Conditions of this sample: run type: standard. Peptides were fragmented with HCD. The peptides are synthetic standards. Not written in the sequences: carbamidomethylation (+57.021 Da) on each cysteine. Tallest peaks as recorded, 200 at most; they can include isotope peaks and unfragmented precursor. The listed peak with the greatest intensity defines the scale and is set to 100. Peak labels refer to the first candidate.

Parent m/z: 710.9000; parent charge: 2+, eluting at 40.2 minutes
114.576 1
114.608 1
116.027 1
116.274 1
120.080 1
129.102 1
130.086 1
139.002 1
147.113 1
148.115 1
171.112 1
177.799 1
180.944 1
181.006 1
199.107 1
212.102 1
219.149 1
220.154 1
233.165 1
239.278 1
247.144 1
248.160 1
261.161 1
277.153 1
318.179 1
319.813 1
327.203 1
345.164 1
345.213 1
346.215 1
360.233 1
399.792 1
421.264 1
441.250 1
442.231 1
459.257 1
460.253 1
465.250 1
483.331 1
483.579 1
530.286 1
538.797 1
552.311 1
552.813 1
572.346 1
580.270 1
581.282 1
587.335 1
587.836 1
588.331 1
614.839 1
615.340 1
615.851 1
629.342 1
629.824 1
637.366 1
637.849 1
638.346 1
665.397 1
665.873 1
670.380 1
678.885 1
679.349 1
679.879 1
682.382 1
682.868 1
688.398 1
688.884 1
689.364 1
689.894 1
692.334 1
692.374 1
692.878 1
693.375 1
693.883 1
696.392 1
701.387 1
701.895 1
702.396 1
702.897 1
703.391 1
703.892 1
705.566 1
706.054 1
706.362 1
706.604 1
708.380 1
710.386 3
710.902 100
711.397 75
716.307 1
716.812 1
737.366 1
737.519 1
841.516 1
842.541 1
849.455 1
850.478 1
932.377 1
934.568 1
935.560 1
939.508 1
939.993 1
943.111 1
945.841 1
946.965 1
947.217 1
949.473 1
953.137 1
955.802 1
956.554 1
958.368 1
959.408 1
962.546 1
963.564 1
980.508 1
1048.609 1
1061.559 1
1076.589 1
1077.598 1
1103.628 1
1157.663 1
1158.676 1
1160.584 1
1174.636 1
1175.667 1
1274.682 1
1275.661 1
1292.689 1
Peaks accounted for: imm F 120.08, y1-H2O+ 129.10, y1-NH3+ 130.09, y1+ 147.11, y1+ iso1 148.12, VA internal 171.11, PT internal 199.11, NP internal 212.10, a2+ 219.15, a2+ iso1 220.15, b2+ 247.14, y2+ 248.16, b3+ 318.18, y3-H2O+ 327.20, y3+ 345.21, y3+ iso1 346.22, y7++ 421.26, y4-H2O+ 441.25, y4-NH3+ 442.23, y4+ 459.26, b4+ 465.25, b9-NH3++ 530.29, b9++ 538.80, y9++ 552.31, y9++ iso1 552.81, y5+ 572.35, b5+ 580.27, b10++ 587.34, y10++ 587.84, b11-NH3++ 629.34, y11++ 637.37, b11++ 637.85, b11++ iso1 638.35, p-H2O++ 701.90, p-H2O++ iso1 702.40, p-H2O++ iso2 702.90, p++ 710.90, p++ iso1 711.40, y7+ 841.52, b7+ 849.46, y8-NH3+ 939.51, y8+ 956.55, b8+ 962.55, b9+ 1076.59, b9+ iso1 1077.60, y9+ 1103.63, y10+ 1174.64, b11+ 1274.68
Proposed peptides:
* FVAFDRIINPTK [99%]
Molecular formula: C67H105N17O17 | Bonds covered: 10 of 11 | Observed mass: 1419.785 Da | Order not shown by the fragments: R6-I7